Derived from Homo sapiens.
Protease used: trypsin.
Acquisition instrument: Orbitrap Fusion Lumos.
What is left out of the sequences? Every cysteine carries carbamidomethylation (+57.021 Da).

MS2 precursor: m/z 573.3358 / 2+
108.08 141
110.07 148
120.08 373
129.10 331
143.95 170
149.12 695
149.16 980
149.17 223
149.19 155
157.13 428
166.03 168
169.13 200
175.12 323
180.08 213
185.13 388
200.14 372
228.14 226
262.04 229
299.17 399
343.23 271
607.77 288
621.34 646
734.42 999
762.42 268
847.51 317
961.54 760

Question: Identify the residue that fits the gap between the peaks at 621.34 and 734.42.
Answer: The difference is 113.08, which corresponds to leucine or isoleucine (L/I), residue mass 113.08.

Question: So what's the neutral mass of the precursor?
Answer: Take the m/z, subtract 1.00728, multiply what remains by 2, and you get 1144.657 Da.

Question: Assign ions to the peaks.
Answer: imm(F) at 120.08 | a2 at 157.13 | y1 at 175.12 | b2 at 185.13 | int. IN-CO at 200.14 | int. IN at 228.14 | b3 at 299.17 | y5 at 621.34 | y6 at 734.42 | y7 at 847.51 | y8 at 961.54

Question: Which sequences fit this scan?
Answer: AINLLFDIAR
Confidence in the match: 0.99
Could also be: none in contention